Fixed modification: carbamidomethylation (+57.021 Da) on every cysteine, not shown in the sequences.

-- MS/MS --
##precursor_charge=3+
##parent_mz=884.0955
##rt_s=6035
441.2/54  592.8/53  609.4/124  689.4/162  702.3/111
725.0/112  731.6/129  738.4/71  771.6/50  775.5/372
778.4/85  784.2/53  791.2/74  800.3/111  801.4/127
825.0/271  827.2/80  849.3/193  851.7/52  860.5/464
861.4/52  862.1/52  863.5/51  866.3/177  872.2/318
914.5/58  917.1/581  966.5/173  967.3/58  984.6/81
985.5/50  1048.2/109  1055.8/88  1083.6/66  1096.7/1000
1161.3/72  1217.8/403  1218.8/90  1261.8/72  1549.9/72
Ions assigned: 1096.7 y20++, 917.1 y17++, 860.5 y16++, 1217.8 y11, 775.5 y14++, 825.0 y15++, 849.3 y7, 966.5 y18++, 689.4 y12++, 731.6 y20+++, 801.4 b7-NH3, 609.4 y11++, 725.0 y13++, 800.3 b7-H2O, 702.3 b6-NH3, 1048.2 y19++, 1218.8 y11 isotope, 1055.8 b20++, 778.4 y6, 984.6 b9-H2O, 1261.8 y23++, 1161.3 y21++, 1549.9 y14, 1083.6 b10-H2O, 914.5 b8-NH3, 441.2 b4-H2O, 851.7 y16-H2O++
Proposed peptides: {"QSNEPYVLAVTACPTGIAHTYMAR": 0.99}
Formula: C115H180N32O36S2
Monoisotopic mass: 2649.2679 Da
Precursor mass error: -1.2 ppm
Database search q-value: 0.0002
Species: Staphylococcus aureus
Measured neutral mass: 2649.265 Da
Stretches of unproven order: S2-N3, P14-I17, H19-T20, Y21-R24

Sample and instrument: organism=Staphylococcus aureus subsp. aureus str. Newman. Digestion enzyme: trypsin. The data were collected using CID fragmentation. Fragment m/z values are accurate only to about 0.5.